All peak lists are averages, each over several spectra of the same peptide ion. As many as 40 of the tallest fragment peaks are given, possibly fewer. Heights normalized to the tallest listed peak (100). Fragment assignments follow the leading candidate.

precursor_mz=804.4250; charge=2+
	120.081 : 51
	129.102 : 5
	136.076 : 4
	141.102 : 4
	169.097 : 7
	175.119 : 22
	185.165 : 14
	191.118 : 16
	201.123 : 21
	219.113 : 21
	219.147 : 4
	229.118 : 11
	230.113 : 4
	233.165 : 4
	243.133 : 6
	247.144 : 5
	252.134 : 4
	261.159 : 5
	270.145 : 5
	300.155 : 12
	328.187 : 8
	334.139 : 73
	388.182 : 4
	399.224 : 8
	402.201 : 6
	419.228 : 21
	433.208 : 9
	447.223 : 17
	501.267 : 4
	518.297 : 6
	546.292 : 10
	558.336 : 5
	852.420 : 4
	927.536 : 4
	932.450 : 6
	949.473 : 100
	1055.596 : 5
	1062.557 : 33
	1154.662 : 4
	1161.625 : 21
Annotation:
Imm-F 120.08
internal PA-28 141.10
internal PA 169.10
y1 175.12
a2 191.12
internal DI-28 201.12
b2 219.11
internal DI 229.12
internal TQ 230.11
internal PAT-18 252.13
internal PAT 270.15
internal ADI 300.16
internal DIV 328.19
b3 334.14
internal ADIV 399.22
internal ATTQ 402.20
a4 419.23
b4 447.22
a5 518.30
b5 546.29
y7 852.42
y8-17 932.45
y8 949.47
y9 1062.56
y10 1161.63
Proposed peptides: {"FADIVLPATTQFER": "99%"}
Formula: C74H114N18O22
Matched intensity: 85%
Protein match: Trimethylamine-N-oxide reductase 1 (torA, P33225)
Taxon: Escherichia coli
Residues the ladder does not order: F1-A2, A8-E13

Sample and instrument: Sampled organism(s): Escherichia coli. Acquired with HCD fragmentation.